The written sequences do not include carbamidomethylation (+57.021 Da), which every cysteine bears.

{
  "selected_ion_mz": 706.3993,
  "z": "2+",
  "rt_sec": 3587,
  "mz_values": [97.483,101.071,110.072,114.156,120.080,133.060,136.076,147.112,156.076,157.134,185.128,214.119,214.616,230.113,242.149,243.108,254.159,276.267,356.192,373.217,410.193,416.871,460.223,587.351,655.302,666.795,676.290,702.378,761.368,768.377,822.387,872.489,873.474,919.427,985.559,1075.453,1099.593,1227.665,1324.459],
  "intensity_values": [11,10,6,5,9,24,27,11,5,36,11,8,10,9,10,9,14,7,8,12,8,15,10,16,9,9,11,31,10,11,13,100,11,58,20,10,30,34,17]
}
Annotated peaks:
y(3): 373.217
y(5): 587.351
y(6): 702.378
y(8): 872.489
y(9): 985.559
y(10): 1099.593
y(12): 1227.665
b(2): 185.128
b(3): 242.149
y(3)-NH3: 356.192
a(2): 157.134
int. GAN: 243.108
Proposed sequence: AIGANIGLDTLPTR - 99%
Mods: none | Calculated mass: 1410.7831 Da | Matched intensity: 48% | Bonds covered: 8 of 13 | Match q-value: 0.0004 | Neutral mass: 1410.784 Da

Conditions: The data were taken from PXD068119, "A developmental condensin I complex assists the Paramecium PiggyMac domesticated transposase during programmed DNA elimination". Taxon: Paramecium tetraurelia. The study asks how the Paramecium PiggyMac (Pgm) domesticated transposase and its PgmL partners are targeted during programmed DNA elimination. Proximity labelling proteomes of Pgm and PgmL4a revealed condensin I subunits, and immunoprecipitations of a developmental condensin tested its physical links to the cleavage machinery. Digested with trypsin. Tandem mass spectra were obtained on timsTOF Pro 2.